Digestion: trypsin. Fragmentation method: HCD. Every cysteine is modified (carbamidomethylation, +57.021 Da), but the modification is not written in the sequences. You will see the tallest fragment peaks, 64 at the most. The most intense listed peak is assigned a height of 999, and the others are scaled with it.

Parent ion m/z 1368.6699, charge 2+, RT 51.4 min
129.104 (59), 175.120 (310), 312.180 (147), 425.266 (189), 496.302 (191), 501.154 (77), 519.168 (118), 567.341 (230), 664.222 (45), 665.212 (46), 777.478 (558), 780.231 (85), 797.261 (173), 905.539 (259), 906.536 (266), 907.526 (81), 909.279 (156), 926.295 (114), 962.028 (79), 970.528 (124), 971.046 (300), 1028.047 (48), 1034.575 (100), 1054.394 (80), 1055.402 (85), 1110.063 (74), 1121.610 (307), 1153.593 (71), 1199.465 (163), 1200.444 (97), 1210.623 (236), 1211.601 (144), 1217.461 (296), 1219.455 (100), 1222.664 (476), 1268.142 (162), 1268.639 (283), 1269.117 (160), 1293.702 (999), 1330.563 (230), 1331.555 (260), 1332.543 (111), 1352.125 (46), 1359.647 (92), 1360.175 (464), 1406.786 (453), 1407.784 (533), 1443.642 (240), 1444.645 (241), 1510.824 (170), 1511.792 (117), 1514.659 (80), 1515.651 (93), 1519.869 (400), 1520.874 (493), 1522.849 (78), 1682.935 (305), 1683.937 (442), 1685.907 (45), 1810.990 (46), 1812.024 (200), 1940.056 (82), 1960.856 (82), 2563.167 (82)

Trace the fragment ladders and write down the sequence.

The precursor is at m/z 1368.6699, its charge is 2+, and its neutral mass is 2735.325 Da.

y ladder, starting at 19.018 for water plus a proton, read from the C-terminus:
y1 175.120: +156.102 = R
y2 312.180: +137.060 = H
y3 425.266: +113.086 = L/I
y4 496.302: +71.036 = A
y5 567.341: +71.039 = A
y7 777.478: +210.137 = a gap that could be L/I + P
y8 905.539: +128.061 = Q
y9 1034.575: +129.036 = E
y10 1121.610: +87.035 = S
y11 1222.664: +101.054 = T
y12 1293.702: +71.038 = A
y13 1406.786: +113.084 = L/I
y14 1519.869: +113.083 = L/I
y15 1682.935: +163.066 = Y
y17 1940.056: +257.121 = a gap that could be A + W, or E + K, or E + Q
Interval from the last y ion to the full peptide (MH+): 796.28 = a gap that this step does not resolve

b series, reading in from the N-terminus, initial value a proton (1.007):
b(n) 519.168: +518.161 = a gap that this step does not resolve
b(n) 797.261: +278.093 = a gap that could be D + Y, or F + M, or M + M(+15.99)
b(n) 926.295: +129.034 = E
b(n) 1054.394: +128.099 = K
b(n) 1217.461: +163.067 = Y
b(n) 1330.563: +113.102 = L/I
b(n) 1443.642: +113.079 = L/I
b(n) 1514.659: +71.017 = A

Putting the steps together: {518.161}{278.093}EKYLLATSEQ{210.137}AALHR. This is not a full sequence. Mass does not tell L from I, so L stands for either.

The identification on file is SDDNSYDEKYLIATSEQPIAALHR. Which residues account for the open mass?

518.161: SDDNS, 518.161 by calculation
278.093: YD, 278.090 by calculation
210.137: PI, 210.137 by calculation
The whole peptide comes to 2735.304 Da, against 2735.325 measured.

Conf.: 0.99
Matched peaks: y1 at 175.120; y2 at 312.180; y3 at 425.266; y4 at 496.302; b5-H2O at 501.154; b5 at 519.168; y5 at 567.341; b6-H2O at 664.222; b6-NH3 at 665.212; y7 at 777.478; b7-NH3 at 780.231; b7 at 797.261; y8 at 905.539; y8 isotope at 906.536; b8-NH3 at 909.279; b8 at 926.295; y17-NH3^2+ at 962.028; y17^2+ at 970.528; y18^2+ at 1028.047; y9 at 1034.575; b9 at 1054.394; b9 isotope at 1055.402; y10 at 1121.610; b10-H2O at 1199.465; b10-NH3 at 1200.444; b10 at 1217.461; y11 at 1222.664; y12 at 1293.702; b11 at 1330.563; b11 isotope at 1331.555; parent-H2O^2+ at 1359.647; parent-NH3^2+ at 1360.175; y13 at 1406.786; y13 isotope at 1407.784; b12 at 1443.642; b12 isotope at 1444.645; b13 at 1514.659; b13 isotope at 1515.651; y14 at 1519.869; y14 isotope at 1520.874; y15 at 1682.935; y15 isotope at 1683.937; y17 at 1940.056